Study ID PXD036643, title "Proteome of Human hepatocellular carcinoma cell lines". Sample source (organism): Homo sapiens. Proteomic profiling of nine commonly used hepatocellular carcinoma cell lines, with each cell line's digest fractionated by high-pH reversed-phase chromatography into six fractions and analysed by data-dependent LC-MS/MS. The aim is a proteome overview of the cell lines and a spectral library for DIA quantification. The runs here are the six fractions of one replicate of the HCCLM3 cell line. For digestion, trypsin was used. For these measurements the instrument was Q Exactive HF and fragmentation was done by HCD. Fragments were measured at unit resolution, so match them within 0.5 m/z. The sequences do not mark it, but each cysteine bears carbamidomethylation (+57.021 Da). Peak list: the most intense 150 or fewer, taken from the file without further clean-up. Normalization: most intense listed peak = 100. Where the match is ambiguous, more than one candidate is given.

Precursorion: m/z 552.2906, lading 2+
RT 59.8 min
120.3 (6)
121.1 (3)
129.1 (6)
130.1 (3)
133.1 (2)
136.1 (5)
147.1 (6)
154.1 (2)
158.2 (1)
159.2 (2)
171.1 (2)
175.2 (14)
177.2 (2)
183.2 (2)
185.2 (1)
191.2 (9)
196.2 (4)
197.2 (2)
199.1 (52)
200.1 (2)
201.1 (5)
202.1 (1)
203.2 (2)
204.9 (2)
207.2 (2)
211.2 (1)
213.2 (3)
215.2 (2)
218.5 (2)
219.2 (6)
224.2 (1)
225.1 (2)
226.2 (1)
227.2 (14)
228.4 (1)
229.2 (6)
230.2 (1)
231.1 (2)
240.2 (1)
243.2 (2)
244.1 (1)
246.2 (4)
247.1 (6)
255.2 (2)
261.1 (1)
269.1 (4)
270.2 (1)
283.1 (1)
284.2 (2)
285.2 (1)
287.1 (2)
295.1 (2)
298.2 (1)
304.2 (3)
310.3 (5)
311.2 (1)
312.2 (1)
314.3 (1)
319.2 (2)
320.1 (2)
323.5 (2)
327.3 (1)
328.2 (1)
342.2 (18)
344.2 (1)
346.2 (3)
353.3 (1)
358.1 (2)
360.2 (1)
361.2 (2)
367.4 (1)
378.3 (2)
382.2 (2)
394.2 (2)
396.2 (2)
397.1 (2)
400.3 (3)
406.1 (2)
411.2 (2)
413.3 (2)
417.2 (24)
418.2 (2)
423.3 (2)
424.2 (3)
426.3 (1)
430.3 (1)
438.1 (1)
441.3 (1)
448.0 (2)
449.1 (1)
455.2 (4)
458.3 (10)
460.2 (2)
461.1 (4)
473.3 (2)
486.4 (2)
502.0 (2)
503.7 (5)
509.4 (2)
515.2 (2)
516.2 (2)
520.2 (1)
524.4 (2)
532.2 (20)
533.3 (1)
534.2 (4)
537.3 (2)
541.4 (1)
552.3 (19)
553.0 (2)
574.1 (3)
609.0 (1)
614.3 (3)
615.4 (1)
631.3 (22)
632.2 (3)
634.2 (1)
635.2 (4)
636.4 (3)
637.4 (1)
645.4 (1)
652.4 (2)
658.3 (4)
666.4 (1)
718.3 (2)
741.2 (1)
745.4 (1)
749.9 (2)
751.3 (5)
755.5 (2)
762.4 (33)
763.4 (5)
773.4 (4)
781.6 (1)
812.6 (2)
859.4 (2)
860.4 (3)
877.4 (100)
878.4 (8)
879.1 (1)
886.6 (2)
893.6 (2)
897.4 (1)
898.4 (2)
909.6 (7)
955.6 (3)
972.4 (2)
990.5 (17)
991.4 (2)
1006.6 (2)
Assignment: LLDMVDLER
ID confidence: 99%
Other candidates: none in contention
Calculated mass: 1102.5692 Da | Error: -2.4 ppm | Share of listed intensity explained: 53% | Backbone bonds with an ion: 8 of 8 | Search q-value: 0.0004 | Protein: Haloacid dehalogenase-like hydrolase domain-containing 5 (HDHD5, Q9BXW7) | Protein positions: 166-174 | Species: Homo sapiens | Observed mass: 1102.567 Da | Order taken from the database: none
What each peak is: 175.2 -> y1, 304.2 -> y2, 417.2 -> y3, 532.2 -> y4, 631.3 -> y5, 762.4 -> y6, 877.4 -> y7, 990.5 -> y8, 227.2 -> b2, 342.2 -> b3, 287.1 -> y2-NH3, 400.3 -> y3-NH3, 515.2 -> y4-NH3, 614.3 -> y5-NH3, 859.4 -> y7-H2O, 860.4 -> y7-NH3, 455.2 -> b4-H2O, 199.1 -> a2, 418.2 -> y3 isotope, 533.3 -> y4 isotope, 615.4 -> y5-NH3 isotope, 632.2 -> y5 isotope, 763.4 -> y6 isotope, 878.4 -> y7 isotope, 991.4 -> y8 isotope